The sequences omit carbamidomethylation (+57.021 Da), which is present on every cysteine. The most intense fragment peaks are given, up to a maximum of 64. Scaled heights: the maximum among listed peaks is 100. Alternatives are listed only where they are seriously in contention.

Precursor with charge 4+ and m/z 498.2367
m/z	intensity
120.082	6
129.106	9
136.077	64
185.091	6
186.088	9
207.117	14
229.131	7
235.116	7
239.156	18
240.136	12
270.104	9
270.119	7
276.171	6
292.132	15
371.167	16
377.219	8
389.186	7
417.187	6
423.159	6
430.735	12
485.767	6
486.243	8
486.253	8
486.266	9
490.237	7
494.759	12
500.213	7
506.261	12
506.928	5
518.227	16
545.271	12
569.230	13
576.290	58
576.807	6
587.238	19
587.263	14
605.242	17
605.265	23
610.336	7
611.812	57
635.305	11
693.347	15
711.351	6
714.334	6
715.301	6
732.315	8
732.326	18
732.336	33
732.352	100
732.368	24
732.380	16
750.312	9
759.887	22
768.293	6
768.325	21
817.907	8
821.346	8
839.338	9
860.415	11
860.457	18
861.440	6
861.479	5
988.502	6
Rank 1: TPGDFSYAYQKPEETTR (confidence 98%)
Molecular formula: C88H128N22O31; Calculated mass: 1988.9116 Da; Precursor mass error: +3.1 ppm; Bonds covered: 12 of 16; Precursor neutral mass: 1988.918 Da
Annotated peaks: 120.082 F immonium | 136.077 Y immonium | 276.171 y2+ | 292.132 int YQ | 371.167 b4+ | 377.219 y3+ | 430.735 y7++ | 486.243 y8-NH3++ | 490.237 a5+ | 494.759 y8++ | 500.213 b5-H2O+ | 506.261 y4+ | 518.227 b5+ | 576.290 y9++ | 587.238 b6-H2O+ | 605.265 b6+ | 611.812 y10++ | 635.305 y5+ | 693.347 y11++ | 714.334 y6-H2O+ | 732.352 y6+ | 750.312 b7-H2O+ | 768.325 b7+ | 821.346 b8-H2O+ | 860.457 y7+ | 988.502 y8+

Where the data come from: The sample was sourced from Homo sapiens. Proteolysis: trypsin. Recorded on TripleTOF 5600.